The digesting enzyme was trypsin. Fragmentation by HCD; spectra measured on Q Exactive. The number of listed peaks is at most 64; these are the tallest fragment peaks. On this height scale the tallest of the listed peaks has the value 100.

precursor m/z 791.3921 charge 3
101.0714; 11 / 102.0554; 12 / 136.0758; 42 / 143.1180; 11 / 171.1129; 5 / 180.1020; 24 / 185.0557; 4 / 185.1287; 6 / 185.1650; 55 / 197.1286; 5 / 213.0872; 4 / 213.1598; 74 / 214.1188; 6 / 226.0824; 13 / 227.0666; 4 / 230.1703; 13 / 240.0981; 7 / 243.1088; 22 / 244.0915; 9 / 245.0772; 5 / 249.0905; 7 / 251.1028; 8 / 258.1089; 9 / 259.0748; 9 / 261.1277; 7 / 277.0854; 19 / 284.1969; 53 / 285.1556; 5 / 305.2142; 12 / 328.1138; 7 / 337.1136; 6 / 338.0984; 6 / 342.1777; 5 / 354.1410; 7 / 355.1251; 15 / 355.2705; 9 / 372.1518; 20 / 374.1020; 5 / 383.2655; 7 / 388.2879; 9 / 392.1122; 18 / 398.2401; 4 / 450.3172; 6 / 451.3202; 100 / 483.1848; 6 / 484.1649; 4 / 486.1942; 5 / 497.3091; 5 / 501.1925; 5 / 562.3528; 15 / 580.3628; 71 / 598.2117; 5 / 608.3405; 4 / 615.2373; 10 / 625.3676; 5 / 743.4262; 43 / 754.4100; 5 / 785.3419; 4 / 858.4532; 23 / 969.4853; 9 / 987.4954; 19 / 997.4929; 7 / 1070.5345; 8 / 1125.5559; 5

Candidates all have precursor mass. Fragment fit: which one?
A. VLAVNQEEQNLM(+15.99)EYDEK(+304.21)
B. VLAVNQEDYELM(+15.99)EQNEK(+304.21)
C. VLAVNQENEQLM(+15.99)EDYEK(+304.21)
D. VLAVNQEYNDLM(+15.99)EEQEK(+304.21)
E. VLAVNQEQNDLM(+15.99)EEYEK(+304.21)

(C)

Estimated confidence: firm, 99%
Assigned peaks: 101.0714 imm Q, 102.0554 imm E, 136.0758 imm Y, 143.1180 internal AV-CO, 171.1129 internal AV, 185.1287 internal LA, 185.1650 a_2, 213.1598 b_2, 214.1188 internal VN, 226.0824 internal EN-H2O, 227.0666 internal ED-H2O, 240.0981 internal QE-H2O, 243.1088 internal NQ, 244.0915 internal EN, 245.0772 internal ED, 249.0905 internal M(+15.99)E-CO, 258.1089 internal QE, 259.0748 internal M(+15.99)E-H2O, 261.1277 internal LM(+15.99), 277.0854 internal M(+15.99)E, 284.1969 b_3, 285.1556 internal AVN, 305.2142 tag ion, 342.1777 internal VNQ, 354.1410 internal NQE-H2O, 355.2705 a_4, 372.1518 internal NQE, 374.1020 internal M(+15.99)ED-H2O, 383.2655 b_4, 392.1122 internal M(+15.99)ED, 398.2401 internal LAVN, 451.3202 y_1, 486.1942 internal NQEN, 497.3091 b_5, 501.1925 internal QENE, 562.3528 y_2-H2O, 580.3628 y_2, 608.3405 b_6-NH3, 625.3676 b_6, 743.4262 y_3, 754.4100 b_7, 858.4532 y_4, 969.4853 y_5-H2O, 987.4954 y_5, 997.4929 b_9, 1070.5345 y_6-CH4SO, 1125.5559 b_10